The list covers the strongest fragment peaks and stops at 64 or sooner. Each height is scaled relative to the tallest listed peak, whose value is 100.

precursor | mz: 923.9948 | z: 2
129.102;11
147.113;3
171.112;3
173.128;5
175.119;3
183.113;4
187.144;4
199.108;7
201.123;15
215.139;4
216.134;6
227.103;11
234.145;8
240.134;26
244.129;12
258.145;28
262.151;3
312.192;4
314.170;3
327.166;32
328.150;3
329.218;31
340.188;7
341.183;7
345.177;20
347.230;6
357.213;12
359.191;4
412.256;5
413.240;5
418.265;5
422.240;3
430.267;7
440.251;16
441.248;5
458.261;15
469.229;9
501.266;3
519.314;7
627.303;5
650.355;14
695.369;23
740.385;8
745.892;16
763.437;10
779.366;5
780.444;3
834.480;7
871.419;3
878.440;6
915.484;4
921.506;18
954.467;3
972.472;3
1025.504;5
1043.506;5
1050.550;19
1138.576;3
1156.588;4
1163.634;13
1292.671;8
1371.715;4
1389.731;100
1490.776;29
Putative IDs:
#1 ISGVTPEIESAIMTALSK	99%
Modifications: none | Molecular formula: C80H139N19O28S | Intensity explained: 80% | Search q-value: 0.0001
Annotation: 1389.731 = y13, 329.218 = y3-H2O, 1490.776 = y14, 258.145 = b3, 240.134 = b3-H2O, 695.369 = y13++, 345.177 = int SGVT, 1050.550 = y10, 921.506 = y9, 440.251 = b5-H2O, 745.892 = y14++, 201.123 = b2, 458.261 = b5, 650.355 = y6, 1163.634 = y11, 244.129 = int SGV, 357.213 = b4, 227.103 = int PE, 129.102 = y1-H2O, 763.437 = y7, 469.229 = int PEIE, 1292.671 = y12, 234.145 = y2, 519.314 = y5, 430.267 = a5, 340.188 = int PEI, 199.108 = int TP, 834.480 = y8, 216.134 = y2-H2O, 347.230 = y3, 418.265 = y4, 627.303 = int PEIESA, 173.128 = a2, 1371.715 = y13-H2O, 183.113 = b2-H2O, 915.484 = parent-NH3++, 171.112 = int TP-CO, 147.113 = y1, 328.150 = int TPE

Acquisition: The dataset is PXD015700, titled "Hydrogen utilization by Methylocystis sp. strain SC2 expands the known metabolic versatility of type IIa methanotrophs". Species: Methylocystis hydrogenophila. The sample: strain: SC2; material: cells. Enzyme used for proteolysis: trypsin. For these measurements the instrument was Q Exactive.